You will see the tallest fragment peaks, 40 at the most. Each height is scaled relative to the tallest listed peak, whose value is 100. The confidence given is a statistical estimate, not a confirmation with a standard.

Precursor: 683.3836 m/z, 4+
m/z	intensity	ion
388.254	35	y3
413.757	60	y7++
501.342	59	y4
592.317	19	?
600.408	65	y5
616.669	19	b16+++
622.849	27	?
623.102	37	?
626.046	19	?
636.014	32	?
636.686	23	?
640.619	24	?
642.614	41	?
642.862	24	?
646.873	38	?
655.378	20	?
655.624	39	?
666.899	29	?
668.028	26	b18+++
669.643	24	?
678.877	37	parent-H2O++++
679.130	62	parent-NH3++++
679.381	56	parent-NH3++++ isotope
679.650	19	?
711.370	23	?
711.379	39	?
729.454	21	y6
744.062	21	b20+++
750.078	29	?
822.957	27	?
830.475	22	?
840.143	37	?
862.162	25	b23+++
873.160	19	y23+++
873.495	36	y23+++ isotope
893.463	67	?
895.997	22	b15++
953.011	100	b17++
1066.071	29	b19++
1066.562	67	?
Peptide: (+42.01)-ATGQKLMRAIRVFEFGGPEVLKLQ
Confidence in the match: 0.90
Formula: C124H204N34O33S
Theoretical neutral mass: 2729.5051 Da
Share of listed intensity explained: 49%
Cleavages seen: 9 of 23
Protein match: Quinone oxidoreductase (Cryz, P47199)
Residues: 2-25
Measured neutral mass: 2729.505 Da
Residues whose order the peaks leave open: T2-F15, K22-L23

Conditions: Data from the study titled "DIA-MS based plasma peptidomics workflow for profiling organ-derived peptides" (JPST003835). Species of origin: Mus musculus. Sample details: material: kidney; extract: endogenous peptide extract. Data were acquired on peptides that had not been treated with a protease. MS used: timsTOF HT.